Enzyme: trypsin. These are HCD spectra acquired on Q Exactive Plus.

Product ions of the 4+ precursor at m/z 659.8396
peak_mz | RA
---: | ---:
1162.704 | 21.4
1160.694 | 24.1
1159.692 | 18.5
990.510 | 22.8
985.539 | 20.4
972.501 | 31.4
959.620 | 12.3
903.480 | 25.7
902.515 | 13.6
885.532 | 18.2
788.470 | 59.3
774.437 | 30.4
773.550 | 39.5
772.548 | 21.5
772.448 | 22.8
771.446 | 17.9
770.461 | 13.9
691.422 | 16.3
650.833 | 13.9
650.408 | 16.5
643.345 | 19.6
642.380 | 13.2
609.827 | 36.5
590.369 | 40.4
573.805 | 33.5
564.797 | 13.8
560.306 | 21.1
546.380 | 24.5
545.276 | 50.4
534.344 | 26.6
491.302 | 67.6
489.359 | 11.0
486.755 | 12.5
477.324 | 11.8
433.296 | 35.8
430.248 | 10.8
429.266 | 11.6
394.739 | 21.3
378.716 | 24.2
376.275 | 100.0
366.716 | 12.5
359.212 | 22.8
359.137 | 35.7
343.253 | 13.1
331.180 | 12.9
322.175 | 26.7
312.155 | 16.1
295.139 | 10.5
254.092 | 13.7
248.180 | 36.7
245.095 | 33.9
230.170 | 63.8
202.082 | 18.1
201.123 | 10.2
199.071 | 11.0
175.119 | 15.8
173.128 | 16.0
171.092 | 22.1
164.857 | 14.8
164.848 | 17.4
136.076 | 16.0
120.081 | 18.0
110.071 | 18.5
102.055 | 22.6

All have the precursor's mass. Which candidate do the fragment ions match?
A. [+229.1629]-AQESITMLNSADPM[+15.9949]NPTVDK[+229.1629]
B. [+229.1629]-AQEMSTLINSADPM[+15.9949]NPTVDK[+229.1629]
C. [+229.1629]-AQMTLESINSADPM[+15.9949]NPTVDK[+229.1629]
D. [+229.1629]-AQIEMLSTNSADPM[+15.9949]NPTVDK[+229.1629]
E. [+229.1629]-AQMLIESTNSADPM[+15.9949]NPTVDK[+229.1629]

C = [+229.1629]-AQMTLESINSADPM[+15.9949]NPTVDK[+229.1629].

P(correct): 0.95
Explained peaks: 376.28 [y1] | 491.30 [y2] | 590.37 [y3] | 691.42 [y4] | 788.47 [y5] | 394.74 [y5++] | 902.52 [y6] | 573.81 [y8++] | 429.27 [b2] | 560.31 [b3] | 774.44 [b5] | 903.48 [b6] | 990.51 [b7] | 770.46 [y5-H2O] | 771.45 [y5-NH3] | 564.80 [y8-H2O++] | 643.35 [b4-H2O] | 972.50 [b7-H2O] | 359.14 [internal-PM[+15.9949]N] | 102.06 [imm E] | 230.17 [cleaved tag]